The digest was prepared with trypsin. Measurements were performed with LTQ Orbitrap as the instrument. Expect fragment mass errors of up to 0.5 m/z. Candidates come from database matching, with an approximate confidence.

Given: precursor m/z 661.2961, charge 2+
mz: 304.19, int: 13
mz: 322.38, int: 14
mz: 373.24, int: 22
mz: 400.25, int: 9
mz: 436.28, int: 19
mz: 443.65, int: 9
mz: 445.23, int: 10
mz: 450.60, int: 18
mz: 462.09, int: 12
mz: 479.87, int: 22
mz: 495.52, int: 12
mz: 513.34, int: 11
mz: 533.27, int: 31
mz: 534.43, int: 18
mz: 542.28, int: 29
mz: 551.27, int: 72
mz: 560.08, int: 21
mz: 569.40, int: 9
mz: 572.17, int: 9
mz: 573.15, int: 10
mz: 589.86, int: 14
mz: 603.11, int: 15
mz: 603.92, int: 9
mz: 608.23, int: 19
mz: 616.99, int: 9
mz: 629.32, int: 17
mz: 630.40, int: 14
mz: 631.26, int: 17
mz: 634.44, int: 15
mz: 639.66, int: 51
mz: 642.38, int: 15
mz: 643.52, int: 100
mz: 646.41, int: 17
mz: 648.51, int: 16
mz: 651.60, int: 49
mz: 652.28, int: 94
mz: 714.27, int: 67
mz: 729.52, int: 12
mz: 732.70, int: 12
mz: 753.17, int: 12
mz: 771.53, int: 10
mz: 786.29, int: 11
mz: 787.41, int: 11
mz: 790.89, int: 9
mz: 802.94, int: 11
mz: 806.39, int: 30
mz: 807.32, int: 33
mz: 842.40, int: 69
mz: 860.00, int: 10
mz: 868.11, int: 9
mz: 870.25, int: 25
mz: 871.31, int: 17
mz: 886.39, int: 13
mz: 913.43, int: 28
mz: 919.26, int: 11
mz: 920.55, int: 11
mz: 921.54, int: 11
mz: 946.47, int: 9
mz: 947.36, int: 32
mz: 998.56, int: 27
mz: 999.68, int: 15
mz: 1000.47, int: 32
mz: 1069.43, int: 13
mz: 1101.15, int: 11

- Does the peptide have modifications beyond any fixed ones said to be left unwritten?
  The answer is no.

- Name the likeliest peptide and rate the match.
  {"GYTSAQYDNFR": "almost certain, 99%"}

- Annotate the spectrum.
  652.28: precursor-H2O^2 | 551.27: y4 | 842.40: y6 | 714.27: y5 | 1000.47: y8 | 533.27: y4-H2O | 913.43: y7 | 608.23: b6 | 436.28: y3 | 886.39: b8 | 304.19: b3-H2O or y2-H2O

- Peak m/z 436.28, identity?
  m/z 436.28 is y3: the last 3 residues (NFR), charge 1+.